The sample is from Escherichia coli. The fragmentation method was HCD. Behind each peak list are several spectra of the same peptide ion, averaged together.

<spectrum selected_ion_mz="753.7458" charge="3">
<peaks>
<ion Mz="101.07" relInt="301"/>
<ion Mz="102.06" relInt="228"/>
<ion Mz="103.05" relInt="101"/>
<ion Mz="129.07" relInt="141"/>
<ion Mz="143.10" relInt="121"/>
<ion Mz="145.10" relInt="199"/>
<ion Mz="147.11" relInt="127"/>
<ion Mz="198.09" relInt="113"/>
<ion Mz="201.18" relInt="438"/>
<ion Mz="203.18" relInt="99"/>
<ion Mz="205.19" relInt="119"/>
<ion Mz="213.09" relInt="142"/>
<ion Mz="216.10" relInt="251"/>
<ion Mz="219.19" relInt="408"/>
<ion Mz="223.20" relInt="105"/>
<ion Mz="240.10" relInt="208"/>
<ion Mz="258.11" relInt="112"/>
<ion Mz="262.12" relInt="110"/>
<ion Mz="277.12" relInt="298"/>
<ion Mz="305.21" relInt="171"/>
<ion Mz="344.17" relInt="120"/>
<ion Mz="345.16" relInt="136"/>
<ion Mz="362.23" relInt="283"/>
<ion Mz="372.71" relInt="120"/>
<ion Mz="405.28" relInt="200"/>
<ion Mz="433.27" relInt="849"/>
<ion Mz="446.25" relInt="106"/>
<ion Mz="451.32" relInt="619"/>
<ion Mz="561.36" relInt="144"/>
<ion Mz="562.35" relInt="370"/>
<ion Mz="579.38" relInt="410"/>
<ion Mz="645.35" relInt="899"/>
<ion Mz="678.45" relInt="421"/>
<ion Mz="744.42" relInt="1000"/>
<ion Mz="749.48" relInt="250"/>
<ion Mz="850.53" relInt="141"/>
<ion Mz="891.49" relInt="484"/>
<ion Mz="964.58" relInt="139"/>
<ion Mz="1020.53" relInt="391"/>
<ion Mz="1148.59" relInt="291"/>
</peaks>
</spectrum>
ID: [iTRAQ8plex]-GAPDVFEQFNTAVQK[iTRAQ8plex]
Posterior probability: 99%
Competing matches: none
PTMs: an iTRAQ 8-plex tag on the N-terminus and an iTRAQ 8-plex tag on K15
Elemental formula: C88[13C]14H159N25[15N]2O30
Theoretical neutral mass: 2258.2157 Da
Intensity explained: 79%
Bonds covered: 13 of 14
Source protein: Leucine-responsive regulatory protein (lrp, P0ACJ0)
Location: 85-99
Protein's organism: Escherichia coli
Residues whose order the peaks leave open: P3-D4
Interpreted peaks: 101.07 [Imm-Q]; 102.06 [Imm-E]; 198.09 [int. NT-H2O]; 213.09 [int. PD]; 216.10 [int. NT]; 240.10 [int. EQ-H2O]; 258.11 [int. EQ]; 262.12 [int. FN]; 277.12 [int. FE]; 305.21 [intact tag]; 362.23 [b1]; 405.28 [a2]; 433.27 [b2]; 451.32 [y1]; 561.36 [y2-H2O]; 562.35 [y2-NH3]; 579.38 [y2]; 645.35 [b4]; 678.45 [y3]; 744.42 [b5]; 749.48 [y4]; 850.53 [y5]; 891.49 [b6]; 964.58 [y6]; 1020.53 [b7]; 1148.59 [b8]